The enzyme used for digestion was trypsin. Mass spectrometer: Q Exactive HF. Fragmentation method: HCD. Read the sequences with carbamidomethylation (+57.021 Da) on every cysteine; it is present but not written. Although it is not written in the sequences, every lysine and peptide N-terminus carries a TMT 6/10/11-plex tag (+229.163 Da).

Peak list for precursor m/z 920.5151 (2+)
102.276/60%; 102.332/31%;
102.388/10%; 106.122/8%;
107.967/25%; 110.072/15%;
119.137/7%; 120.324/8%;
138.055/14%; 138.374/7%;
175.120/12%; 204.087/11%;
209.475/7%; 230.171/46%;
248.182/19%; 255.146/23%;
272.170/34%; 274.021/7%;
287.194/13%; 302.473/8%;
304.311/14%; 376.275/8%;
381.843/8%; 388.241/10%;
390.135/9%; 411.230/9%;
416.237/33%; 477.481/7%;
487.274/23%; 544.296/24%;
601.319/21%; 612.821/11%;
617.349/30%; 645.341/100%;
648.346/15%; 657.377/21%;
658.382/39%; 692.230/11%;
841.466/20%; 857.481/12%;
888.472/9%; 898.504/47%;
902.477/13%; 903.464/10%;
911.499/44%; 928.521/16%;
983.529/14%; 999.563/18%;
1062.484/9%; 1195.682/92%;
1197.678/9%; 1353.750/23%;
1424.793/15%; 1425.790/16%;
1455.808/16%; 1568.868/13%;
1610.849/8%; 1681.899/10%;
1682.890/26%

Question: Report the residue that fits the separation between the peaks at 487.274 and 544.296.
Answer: The step is 57.022; glycine (G) has residue mass 57.021 and matches it.

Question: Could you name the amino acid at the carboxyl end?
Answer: R, arginine.

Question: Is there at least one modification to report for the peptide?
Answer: No, none to report.

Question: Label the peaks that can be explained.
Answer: y1 +R (175.120), y2 +P (272.170), y9 (857.481), y10 +A (928.521), y11 +A (999.563), y13 +PV (1195.682), y15 +GT (1353.750), y16 +A (1424.793), b1 +G (287.194), b2 +E (416.237), b3 +A (487.274), b4 +G (544.296), b5 +T (645.341), b7 +PV (841.466), b9 +AA (983.529), b16 (1568.868), y2-17 (255.146), a2 (388.241), a5 (617.349), prec-18^2+ (911.499), whole tag (230.171), y16 M+1 (1425.790)

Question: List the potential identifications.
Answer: GEAGTPVAAGTTAAAIPR (99%)

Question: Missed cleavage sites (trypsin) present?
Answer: Zero missed sites.

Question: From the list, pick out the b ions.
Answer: b1, b2, b3, b4, b5, b7, b9 and b16.